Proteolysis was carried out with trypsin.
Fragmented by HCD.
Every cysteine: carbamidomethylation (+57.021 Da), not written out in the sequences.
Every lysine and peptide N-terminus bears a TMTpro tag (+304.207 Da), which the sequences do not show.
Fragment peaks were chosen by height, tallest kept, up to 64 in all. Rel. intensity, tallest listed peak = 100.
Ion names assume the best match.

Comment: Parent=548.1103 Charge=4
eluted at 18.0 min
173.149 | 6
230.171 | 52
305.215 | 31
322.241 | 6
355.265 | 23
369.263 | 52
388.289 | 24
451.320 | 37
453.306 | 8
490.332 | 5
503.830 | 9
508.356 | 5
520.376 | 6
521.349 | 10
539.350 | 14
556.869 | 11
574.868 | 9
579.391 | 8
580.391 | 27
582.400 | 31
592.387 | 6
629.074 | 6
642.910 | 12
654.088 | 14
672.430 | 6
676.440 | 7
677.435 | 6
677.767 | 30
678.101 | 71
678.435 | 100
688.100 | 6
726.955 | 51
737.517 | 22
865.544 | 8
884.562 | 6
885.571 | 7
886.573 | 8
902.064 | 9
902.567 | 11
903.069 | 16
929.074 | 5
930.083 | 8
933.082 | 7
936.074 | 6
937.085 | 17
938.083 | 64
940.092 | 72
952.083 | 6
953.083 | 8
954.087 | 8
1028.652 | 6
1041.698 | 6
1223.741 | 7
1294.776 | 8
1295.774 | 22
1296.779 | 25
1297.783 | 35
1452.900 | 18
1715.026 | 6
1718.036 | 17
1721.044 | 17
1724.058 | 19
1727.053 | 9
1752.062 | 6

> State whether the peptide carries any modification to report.
None to report.

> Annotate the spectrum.
678.44	y8^2+
369.26	b1^2+
726.96	y9^2+
451.32	y1
305.22	cleaved tag
737.52	b1
1452.90	y9
539.35	b5^2+
642.91	y7^2+
556.87	y5^2+
521.35	y4^2+
503.83	b4^2+
574.87	b6^2+
453.31	b3^2+
1041.70	y4
592.39	y6^2+

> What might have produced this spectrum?
KPATAAGTKK - 0.99

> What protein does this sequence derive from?
Histone H1.3 (H1-3, P16402), residues 161 to 170.

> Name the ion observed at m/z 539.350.
That's b5^2+ at m/z 539.350, in other words the first 5 residues (KPATA), charge 2+.

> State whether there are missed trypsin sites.
1, C-terminal to K9.